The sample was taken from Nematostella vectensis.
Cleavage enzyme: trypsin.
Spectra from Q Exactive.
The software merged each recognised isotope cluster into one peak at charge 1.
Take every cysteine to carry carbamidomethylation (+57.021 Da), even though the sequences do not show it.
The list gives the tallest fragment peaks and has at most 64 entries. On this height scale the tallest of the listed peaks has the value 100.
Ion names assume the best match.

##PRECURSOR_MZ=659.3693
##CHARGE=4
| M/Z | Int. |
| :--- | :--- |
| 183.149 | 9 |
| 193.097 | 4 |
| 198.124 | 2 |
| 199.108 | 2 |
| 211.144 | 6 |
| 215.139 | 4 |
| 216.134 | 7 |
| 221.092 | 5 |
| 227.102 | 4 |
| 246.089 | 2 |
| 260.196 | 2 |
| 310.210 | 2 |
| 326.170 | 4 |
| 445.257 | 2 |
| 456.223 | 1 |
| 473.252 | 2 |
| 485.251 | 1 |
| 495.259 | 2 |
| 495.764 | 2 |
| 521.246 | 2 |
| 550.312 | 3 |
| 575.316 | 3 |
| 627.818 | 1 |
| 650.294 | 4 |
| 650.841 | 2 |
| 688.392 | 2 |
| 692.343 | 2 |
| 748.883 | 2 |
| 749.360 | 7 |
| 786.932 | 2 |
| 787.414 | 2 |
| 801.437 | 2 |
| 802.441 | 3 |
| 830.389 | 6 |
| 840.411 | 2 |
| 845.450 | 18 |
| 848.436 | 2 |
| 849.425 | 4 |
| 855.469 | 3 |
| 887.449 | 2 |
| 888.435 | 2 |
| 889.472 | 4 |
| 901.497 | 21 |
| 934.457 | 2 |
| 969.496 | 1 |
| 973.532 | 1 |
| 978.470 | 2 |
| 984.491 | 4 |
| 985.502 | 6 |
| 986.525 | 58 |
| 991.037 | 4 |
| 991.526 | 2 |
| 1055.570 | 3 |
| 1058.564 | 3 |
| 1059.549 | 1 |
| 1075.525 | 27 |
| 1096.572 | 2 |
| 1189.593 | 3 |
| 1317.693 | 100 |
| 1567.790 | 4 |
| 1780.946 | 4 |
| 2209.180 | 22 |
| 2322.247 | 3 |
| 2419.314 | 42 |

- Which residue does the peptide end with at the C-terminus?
  Lysine (K)

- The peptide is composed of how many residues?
  Peptide length = 25 residues.

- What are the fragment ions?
  198.124: b2-H2O
199.108: b2-NH3
216.134: b2
260.196: y2
310.210: int. PIV
445.257: b13 3+
575.316: b11 2+
786.932: y15 2+
787.414: y7-NH3
855.469: y16 2+
901.497: y8
991.037: y19 2+
1096.572: y21-NH3 2+
1780.946: y17
2209.180: y21
2322.247: y22
2419.314: y23

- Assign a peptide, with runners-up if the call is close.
  SKPIVESIAHSAIGNTKPLNETSLK (0.99)

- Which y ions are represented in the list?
  y2, y8, y15, y16, y17, y19, y21, y22 and y23.

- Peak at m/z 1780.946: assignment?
  The ion y17 gives the peak at m/z 1780.946; it corresponds to the last 17 residues (AHSAIGNTKPLNETSLK), charge 1+.